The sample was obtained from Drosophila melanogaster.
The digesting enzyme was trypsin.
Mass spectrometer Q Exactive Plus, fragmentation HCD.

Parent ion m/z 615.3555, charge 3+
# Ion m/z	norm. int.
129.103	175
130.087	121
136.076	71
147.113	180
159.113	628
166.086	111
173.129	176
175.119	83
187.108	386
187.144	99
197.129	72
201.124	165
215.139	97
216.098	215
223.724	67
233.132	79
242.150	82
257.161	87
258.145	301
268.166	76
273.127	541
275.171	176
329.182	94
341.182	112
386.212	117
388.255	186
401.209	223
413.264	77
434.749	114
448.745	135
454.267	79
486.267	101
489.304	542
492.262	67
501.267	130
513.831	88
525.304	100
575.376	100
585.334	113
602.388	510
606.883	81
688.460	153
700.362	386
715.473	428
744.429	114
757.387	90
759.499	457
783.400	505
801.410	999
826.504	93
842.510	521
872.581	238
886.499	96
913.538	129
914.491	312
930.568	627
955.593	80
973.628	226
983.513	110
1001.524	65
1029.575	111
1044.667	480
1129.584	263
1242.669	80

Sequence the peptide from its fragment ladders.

The uncharged mass of the precursor at m/z 615.3555 (3+) is 1843.045 Da.

y ladder, read from the C-terminal end, beginning with water plus a proton (19.018):
y1 147.113: +128.095 = K
y2 275.171: +128.058 = Q
y3 388.255: +113.084 = L/I
y4 489.304: +101.049 = T
y5 602.388: +113.084 = L/I
y6 715.473: +113.085 = L/I
y8 930.568: +215.095 = possibly N + T, or Q + S (order not shown)
MH+ - last y ion: 913.48 = residues left unassigned

b ladder, starting at 1.007 for a proton, read from the N-terminus:
b? 486.267: +485.260 = residues left unassigned
b? 585.334: +99.067 = V
b? 700.362: +115.028 = D
b? 801.410: +101.048 = T
b? 914.491: +113.081 = L/I
b? 1001.524: +87.033 = S
b? 1129.584: +128.060 = Q
b? 1242.669: +113.085 = L/I

Result: <485.260>VDTLSQLLTLQK, incomplete where a mass is shown. L = Leu or Ile.

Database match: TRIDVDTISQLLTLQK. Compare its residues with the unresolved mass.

TRID accounts for the 485.260 gap (calc. 485.260).
Calculated mass 1843.041 Da; observed 1843.045 Da.

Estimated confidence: confident
What each peak is: 147.113 is y1 +K | 275.171 is y2 +Q | 388.255 is y3 +L | 489.304 is y4 +T | 602.388 is y5 +L | 715.473 is y6 +L | 930.568 is y8 +SQ | 486.267 is b4 | 585.334 is b5 +V | 700.362 is b6 +D | 801.410 is b7 +T | 401.209 is b7 2+ | 914.491 is b8 +I | 1001.524 is b9 +S | 501.267 is b9 2+ | 1129.584 is b10 +Q | 1242.669 is b11 +L | 129.103 is y1-H2O | 130.087 is y1-NH3 | 257.161 is y2-H2O | 258.145 is y2-NH3 | 826.504 is y7-NH3 | 413.264 is y7-H2O 2+ | 913.538 is y8-NH3 | 783.400 is b7-H2O | 448.745 is b8-H2O 2+ | 983.513 is b9-H2O | 492.262 is b9-H2O 2+ | 886.499 is a8 | 173.129 is int IS-CO | 187.144 is int TI-CO | 197.129 is int TI-H2O | 201.124 is int IS | 215.139 is int TI | 216.098 is int SQ | 242.150 is int QL | 329.182 is int ISQ
Looks chimeric with: SVATLAITTLLK (2+, m/z 615.89): 187.108 is b2 | 575.376 is y5 | 688.460 is y6 | 759.499 is y7 | 872.581 is y8 | 973.628 is y9 | 1044.667 is y10